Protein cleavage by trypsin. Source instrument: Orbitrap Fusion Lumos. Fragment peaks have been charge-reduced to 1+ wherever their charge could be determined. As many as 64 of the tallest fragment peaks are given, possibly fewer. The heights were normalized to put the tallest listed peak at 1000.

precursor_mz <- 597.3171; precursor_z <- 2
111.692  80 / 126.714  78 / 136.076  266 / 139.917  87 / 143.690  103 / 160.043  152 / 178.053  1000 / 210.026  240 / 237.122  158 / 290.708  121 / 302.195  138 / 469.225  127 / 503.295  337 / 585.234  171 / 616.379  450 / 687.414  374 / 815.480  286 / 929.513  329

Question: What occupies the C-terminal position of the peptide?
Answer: Arginine (R).

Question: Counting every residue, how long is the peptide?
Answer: A total of 10 residues.

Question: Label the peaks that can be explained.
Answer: 136.076 = immonium Y, 237.122 = a2, 503.295 = y4, 616.379 = y5, 687.414 = y6, 815.480 = y7, 929.513 = y8

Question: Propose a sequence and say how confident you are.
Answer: YTNQALTINR
P(correct): 0.99
Also possible: none close

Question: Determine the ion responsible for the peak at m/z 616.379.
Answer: The ion y5 gives the peak at m/z 616.379; it corresponds to the last 5 residues (LTINR), charge 1+.

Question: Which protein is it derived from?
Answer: Cleavage and polyadenylation specificity factor subunit 5 (Cpsf5, Q0E8G6), residues 36 to 45.